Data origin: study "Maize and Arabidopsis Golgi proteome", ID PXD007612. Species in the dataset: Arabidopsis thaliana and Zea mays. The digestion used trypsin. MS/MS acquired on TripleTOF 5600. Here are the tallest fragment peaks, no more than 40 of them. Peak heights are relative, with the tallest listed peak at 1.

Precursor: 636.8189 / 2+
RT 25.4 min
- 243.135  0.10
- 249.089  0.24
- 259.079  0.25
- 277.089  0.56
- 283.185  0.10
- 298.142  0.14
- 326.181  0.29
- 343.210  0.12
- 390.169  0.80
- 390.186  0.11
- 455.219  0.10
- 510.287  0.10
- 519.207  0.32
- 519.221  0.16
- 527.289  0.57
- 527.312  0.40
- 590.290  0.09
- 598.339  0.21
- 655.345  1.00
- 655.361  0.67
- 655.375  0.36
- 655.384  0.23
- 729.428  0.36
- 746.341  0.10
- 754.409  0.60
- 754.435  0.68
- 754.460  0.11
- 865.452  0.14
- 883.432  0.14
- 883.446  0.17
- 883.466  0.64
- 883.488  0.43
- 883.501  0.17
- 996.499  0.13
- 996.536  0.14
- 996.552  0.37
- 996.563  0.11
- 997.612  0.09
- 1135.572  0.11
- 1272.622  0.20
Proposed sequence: M[Oxidation]ELEVGAPSPAR [confident, 99%]
Modifications: oxidation on M1
Protein's organism: Zea mays
Neutral mass: 1271.623 Da
Order not fixed by the main ion series: M1-E2, P8-S9, P10-R12
Peaks accounted for: 243.14: EL internal; 249.09: a2; 259.08: b2-H2O; 277.09: b2; 326.18: y3-NH3; 343.21: y3; 390.17: b3; 455.22: b4-CH4SO; 510.29: y5-NH3; 519.21: b4; 527.29: y5; 598.34: y6; 655.35: y7; 746.34: b7; 754.41: y8; 865.45: y9-H2O; 883.47: y9; 996.55: y10; 1272.62: precursor